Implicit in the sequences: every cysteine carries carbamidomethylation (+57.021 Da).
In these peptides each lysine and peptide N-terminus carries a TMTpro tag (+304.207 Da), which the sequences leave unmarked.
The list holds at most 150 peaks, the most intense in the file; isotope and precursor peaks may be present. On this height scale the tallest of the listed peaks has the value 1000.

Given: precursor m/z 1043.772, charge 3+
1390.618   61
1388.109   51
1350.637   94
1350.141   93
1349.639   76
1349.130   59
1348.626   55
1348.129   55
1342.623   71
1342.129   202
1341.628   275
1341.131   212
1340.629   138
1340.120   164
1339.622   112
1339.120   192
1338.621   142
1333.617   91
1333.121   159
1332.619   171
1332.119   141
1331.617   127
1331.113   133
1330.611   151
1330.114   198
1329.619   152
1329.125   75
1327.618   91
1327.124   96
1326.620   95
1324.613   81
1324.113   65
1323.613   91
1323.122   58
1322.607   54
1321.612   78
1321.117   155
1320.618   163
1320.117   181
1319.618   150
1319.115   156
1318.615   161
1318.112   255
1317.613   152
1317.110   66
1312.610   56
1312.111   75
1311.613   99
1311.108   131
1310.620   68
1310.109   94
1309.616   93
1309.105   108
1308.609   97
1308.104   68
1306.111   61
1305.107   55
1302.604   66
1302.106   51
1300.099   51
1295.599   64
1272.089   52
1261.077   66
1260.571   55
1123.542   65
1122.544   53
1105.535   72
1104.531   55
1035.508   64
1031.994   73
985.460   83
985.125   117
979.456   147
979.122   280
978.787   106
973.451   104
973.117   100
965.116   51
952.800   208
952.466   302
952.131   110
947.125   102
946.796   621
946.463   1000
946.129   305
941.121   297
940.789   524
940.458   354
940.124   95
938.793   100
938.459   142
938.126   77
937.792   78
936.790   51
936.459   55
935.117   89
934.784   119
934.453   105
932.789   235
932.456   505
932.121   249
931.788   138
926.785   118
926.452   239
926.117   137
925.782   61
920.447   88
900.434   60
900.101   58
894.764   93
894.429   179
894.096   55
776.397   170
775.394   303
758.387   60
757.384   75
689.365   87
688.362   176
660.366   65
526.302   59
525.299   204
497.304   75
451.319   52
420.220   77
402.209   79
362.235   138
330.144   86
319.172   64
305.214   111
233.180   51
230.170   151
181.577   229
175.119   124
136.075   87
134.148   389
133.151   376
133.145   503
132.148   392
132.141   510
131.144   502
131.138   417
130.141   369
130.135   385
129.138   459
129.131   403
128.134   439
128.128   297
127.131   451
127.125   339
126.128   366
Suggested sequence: GYYSPYSVS(ph)GS(ph)GSTAGSRTGS(ph)RTGSR - 10%; or GYYSPYSVS(ph)GSGS(ph)TAGSRTGS(ph)RTGSR - 10%; or GYYSPYSVS(ph)GS(ph)GSTAGS(ph)RTGSRTGSR - 5%; or GYYSPYSVS(ph)GSGS(ph)TAGS(ph)RTGSRTGSR - 5%
These differ only in where the modification sits.
Neutral mass: 3128.294 Da
Explained peaks, taking the likeliest candidate: 132.141 is reporter; 133.145 is reporter; 131.144 is reporter; 129.138 is reporter; 127.131 is reporter; 128.134 is reporter; 131.138 is reporter; 129.131 is reporter; 132.148 is reporter; 134.148 is reporter; 130.135 is reporter; 133.151 is reporter; 130.141 is reporter; 126.128 is reporter; 127.125 is reporter; 775.394 is b(4); 128.128 is reporter; 525.299 is b(2); 688.362 is b(3); 776.397 is b(4) M+1; 362.235 is b(1); 175.119 is y(1); 305.214 is cleaved tag; 689.365 is b(3) M+1; 136.075 is immonium Y; 402.209 is y(4)-H2O; 420.220 is y(4); 497.304 is a(2); 757.384 is b(4)-H2O; 1105.535 is b(7)-H2O M+1; 660.366 is a(3); 1123.542 is b(7) M+1; 319.172 is y(3); 1035.508 is b(6); 758.387 is b(4)-H2O M+1; 526.302 is b(2) M+1; 1104.531 is b(7)-H2O; 1122.544 is b(7)

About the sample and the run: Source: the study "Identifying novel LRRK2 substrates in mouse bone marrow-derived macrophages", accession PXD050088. Source species: Mus musculus. Recorded for this sample: material: bone marrow-derived macrophages. Proteolysis: trypsin. Setup: Orbitrap Eclipse, HCD.